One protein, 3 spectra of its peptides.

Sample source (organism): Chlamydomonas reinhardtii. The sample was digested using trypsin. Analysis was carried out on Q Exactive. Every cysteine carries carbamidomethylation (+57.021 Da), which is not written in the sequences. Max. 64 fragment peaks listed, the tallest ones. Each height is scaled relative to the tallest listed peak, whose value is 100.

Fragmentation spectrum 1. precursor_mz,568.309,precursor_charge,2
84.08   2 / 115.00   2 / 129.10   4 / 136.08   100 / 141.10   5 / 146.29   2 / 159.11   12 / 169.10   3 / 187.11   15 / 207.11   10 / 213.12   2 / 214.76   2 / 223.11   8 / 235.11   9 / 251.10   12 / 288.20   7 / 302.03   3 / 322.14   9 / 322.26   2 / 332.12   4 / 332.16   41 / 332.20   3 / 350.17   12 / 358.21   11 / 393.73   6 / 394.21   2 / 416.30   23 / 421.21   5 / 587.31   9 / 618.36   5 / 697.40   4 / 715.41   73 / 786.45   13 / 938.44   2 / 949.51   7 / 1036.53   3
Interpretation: VSYAPSDLRK
Match confidence: 99%
Annotation: 84.08 -> immonium K-NH3, 129.10 -> y1-H2O, 136.08 -> immonium Y, 159.11 -> a2, 169.10 -> b2-H2O, 187.11 -> b2, 207.11 -> internal YA-CO, 223.11 -> internal SY-CO, 235.11 -> internal YA, 251.10 -> internal SY, 322.14 -> internal SYA, 332.16 -> b3-H2O, 350.17 -> b3, 358.21 -> y6^2, 393.73 -> y7^2, 416.30 -> y3, 421.21 -> b4, 618.36 -> y5, 697.40 -> y6-H2O, 715.41 -> y6, 786.45 -> y7, 949.51 -> y8, 1036.53 -> y9

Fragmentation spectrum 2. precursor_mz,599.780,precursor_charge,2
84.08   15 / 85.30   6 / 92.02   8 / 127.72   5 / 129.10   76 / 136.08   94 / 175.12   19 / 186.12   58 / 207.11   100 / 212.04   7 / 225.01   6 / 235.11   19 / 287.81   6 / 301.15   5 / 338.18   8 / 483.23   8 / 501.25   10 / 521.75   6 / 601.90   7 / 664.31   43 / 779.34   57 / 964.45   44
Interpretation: AYGKDYYYR
Match confidence: 99%
Annotation: 84.08 -> immonium K-NH3, 136.08 -> immonium Y, 175.12 -> y1, 186.12 -> internal GK, 207.11 -> a2, 235.11 -> b2, 338.18 -> y2, 501.25 -> y3, 664.31 -> y4, 779.34 -> y5, 964.45 -> y7

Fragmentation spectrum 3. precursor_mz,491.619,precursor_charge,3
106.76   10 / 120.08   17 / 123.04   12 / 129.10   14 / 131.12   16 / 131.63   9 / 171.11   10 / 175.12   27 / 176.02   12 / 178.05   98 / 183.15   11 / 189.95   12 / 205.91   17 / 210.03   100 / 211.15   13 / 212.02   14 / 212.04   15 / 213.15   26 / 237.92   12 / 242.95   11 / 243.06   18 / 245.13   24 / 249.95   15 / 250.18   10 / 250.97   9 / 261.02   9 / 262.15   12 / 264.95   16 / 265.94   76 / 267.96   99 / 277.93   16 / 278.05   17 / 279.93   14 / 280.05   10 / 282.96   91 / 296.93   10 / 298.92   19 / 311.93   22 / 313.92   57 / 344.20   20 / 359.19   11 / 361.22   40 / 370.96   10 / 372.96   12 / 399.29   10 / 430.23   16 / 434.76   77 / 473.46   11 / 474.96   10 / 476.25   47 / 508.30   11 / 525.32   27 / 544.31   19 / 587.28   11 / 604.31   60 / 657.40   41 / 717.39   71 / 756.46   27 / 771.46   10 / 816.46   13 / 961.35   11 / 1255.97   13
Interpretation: KVAASSLVLQDVSR
Match confidence: 99%
Annotation: 175.12 -> y1, 211.15 -> b2-NH3, 245.13 -> y2-NH3, 262.15 -> y2, 344.20 -> y3-NH3, 359.19 -> y6^2, 361.22 -> y3, 476.25 -> y4, 544.31 -> b6, 587.28 -> y5-NH3, 604.31 -> y5, 657.40 -> b7, 717.39 -> y6, 756.46 -> b8, 816.46 -> y7

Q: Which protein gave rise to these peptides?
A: Mitochondrial NADH:ubiquinone oxidoreductase 19 kDa subunit (CHLRE_09g416150v5, Q6QAY3).

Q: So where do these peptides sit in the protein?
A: VSYAPSDLRK (75-84), KVAASSLVLQDVSR (84-97), AYGKDYYYR (129-137).

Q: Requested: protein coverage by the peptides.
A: Coverage by residue: 32 of 207 (15%).